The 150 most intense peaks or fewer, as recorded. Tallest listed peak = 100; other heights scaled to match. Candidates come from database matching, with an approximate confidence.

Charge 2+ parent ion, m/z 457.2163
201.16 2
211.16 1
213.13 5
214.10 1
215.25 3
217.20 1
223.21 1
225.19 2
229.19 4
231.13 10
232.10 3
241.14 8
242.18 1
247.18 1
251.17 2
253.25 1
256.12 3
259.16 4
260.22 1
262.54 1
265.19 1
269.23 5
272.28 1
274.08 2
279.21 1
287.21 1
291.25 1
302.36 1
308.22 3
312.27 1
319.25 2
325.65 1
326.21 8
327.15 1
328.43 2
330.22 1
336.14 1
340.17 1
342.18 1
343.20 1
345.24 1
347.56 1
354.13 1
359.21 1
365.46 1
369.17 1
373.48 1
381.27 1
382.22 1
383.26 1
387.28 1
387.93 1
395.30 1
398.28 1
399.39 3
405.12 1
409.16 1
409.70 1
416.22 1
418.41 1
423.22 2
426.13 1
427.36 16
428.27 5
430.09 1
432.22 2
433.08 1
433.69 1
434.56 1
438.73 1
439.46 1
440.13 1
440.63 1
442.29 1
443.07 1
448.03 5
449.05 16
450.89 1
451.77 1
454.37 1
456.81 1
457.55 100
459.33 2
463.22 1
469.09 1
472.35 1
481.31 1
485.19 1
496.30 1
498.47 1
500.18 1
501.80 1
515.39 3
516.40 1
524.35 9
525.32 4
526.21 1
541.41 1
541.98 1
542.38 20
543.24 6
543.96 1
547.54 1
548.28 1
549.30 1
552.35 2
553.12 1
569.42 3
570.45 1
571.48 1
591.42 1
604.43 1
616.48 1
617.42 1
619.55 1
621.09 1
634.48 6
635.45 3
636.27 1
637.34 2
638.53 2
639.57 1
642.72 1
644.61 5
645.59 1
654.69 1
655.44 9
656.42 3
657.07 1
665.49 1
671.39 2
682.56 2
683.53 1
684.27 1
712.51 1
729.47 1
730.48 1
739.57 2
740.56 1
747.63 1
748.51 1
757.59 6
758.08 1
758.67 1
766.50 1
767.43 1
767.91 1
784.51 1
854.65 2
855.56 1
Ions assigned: 269.23 -> y(2) +LH; 326.21 -> y(3) +G; 427.36 -> y(4) +T; 542.38 -> y(5) +D; 655.44 -> y(6) +L; 328.43 -> y(6)^2; 784.51 -> y(7) +E; 259.16 -> b(2) +EE; 251.17 -> y(2)-H2O; 308.22 -> y(3)-H2O; 241.14 -> b(2)-H2O; 231.13 -> a(2); 459.33 -> a(4); 428.27 -> y(4) iso1; 543.24 -> y(5) iso1; 656.42 -> y(6) iso1
Peptide call: EELDTGLH
Confidence: high
Formula: C38H60N10O16
Calculated mass: 912.4189 Da
Intensity explained: 27%
Backbone bonds with an ion: 6 of 7
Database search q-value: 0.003
Source protein: Protein BOLA1, chloroplastic (BOLA1, Q682I1)
Termini: one end was not made by the enzyme
Order taken from the database: L7-H8

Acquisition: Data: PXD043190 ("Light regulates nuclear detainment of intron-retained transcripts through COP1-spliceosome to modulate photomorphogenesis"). The origin of the sample is Arabidopsis thaliana. The protease used was trypsin. Recorded with HCD fragmentation (instrument: Orbitrap Fusion). Fragment m/z values are accurate only to about 0.5.